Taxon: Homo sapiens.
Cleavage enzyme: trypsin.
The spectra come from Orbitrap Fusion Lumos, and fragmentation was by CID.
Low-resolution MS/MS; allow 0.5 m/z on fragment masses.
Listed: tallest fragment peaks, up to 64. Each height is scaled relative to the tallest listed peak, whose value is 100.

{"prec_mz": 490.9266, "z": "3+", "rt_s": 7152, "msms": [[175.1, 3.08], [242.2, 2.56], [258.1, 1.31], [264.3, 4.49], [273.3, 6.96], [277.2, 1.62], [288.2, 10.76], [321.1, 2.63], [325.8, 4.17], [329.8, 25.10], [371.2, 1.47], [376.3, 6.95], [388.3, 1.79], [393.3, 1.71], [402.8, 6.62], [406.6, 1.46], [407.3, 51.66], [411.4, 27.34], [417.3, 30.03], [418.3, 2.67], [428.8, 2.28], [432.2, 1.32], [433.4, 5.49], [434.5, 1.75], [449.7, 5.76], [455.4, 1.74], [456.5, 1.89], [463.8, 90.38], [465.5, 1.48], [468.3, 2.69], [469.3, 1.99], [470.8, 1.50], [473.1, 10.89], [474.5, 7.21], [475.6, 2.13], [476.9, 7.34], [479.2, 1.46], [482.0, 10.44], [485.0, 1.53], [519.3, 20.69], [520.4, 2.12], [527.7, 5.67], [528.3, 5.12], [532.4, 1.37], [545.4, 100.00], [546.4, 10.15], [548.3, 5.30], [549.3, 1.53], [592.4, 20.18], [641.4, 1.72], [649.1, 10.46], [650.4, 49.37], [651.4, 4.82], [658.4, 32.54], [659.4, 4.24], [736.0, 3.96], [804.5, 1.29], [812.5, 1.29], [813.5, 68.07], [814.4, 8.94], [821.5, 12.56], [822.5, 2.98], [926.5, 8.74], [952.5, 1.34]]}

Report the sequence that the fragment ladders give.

Precursor m/z = 490.9266, charge = 3+, neutral mass = 1469.758 Da.

Reading from the C-terminal end, the y series starts at water plus a proton (19.018):
y1 175.1: +156.1 = R
y2 288.2: +113.1 = L/I
y3 417.3: +129.1 = E
y4 545.4: +128.1 = Q
y5 658.4: +113.0 = L/I
y6 821.5: +163.1 = Y
y7 952.5: +131.0 = M
From the last y ion up to MH+: 518.3 = a gap, perhaps C(+57.02) + E, after taking off the terminal +229.16

Start at 1.007 (a proton) and follow the b series from the N-terminus:
b ion 519.3: +518.3 = a gap, perhaps C(+57.02) + E, after taking off the terminal +229.16
b ion 650.4: +131.1 = M
b ion 813.5: +163.1 = Y
b ion 926.5: +113.0 = L/I

Combined: [518.3 Da]MYLQELR. These steps give only the mass of each gap. L = Leu or Ile.

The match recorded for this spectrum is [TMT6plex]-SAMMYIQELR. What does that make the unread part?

- [TMT6plex]-SAM: calculated 518.273, observed 518.3
Calculated mass 1469.757 Da; observed 1469.758 Da.

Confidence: 0.99
Peaks accounted for:
175.1  y1
288.2  y2
417.3  y3
545.4  y4
273.3  y4 2+
658.4  y5
329.8  y5 2+
821.5  y6
411.4  y6 2+
952.5  y7
476.9  y7 2+
519.3  b3
650.4  b4
813.5  b5
407.3  b5 2+
926.5  b6
463.8  b6 2+
592.4  b8 2+
649.1  b9 2+
418.3  y3 iso1
520.4  b3 iso1
546.4  y4 iso1
651.4  b4 iso1
659.4  y5 iso1
814.4  b5 iso1
822.5  y6 iso1